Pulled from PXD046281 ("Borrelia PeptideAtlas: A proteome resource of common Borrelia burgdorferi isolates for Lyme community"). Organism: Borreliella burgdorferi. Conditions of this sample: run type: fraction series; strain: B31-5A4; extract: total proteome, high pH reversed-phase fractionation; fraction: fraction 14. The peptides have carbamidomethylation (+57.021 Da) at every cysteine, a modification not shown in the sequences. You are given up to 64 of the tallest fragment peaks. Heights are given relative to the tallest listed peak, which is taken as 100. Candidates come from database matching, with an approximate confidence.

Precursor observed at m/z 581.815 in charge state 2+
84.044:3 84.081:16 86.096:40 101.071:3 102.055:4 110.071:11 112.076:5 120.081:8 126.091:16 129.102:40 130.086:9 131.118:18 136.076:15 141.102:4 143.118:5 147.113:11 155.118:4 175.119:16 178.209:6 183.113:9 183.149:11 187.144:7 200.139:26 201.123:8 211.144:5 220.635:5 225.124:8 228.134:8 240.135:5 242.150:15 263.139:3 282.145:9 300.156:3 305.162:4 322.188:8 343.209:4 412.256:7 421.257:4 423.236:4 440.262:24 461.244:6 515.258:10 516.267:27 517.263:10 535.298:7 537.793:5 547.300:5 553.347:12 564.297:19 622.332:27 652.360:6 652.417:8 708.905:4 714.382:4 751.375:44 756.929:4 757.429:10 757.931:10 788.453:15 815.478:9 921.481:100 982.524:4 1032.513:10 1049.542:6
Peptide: LQK[+42.0106]ESNVFR
Chance of being right: 0.99
Elemental formula: C51H83N15O16
Calculated mass: 1161.6142 Da
Share of listed intensity explained: 49%
Order not fixed by the main ion series: none
Annotated peaks: 84.044 -> immonium E-H2O, 86.096 -> immonium L/I, 101.071 -> immonium Q, 102.055 -> immonium E, 120.081 -> immonium F, 126.091 -> immonium K(ac)-NH3, 143.118 -> immonium K(ac), 175.119 -> y1, 225.124 -> b2-NH3, 242.150 -> b2, 282.145 -> internal K[+42.0106]E-H2O, 300.156 -> internal K[+42.0106]E, 305.162 -> y2-NH3, 322.188 -> y2, 412.256 -> b3, 421.257 -> y3, 461.244 -> y7^2, 516.267 -> y8-H2O^2, 535.298 -> y4, 622.332 -> y5, 751.375 -> y6, 921.481 -> y7, 1032.513 -> y8-NH3, 1049.542 -> y8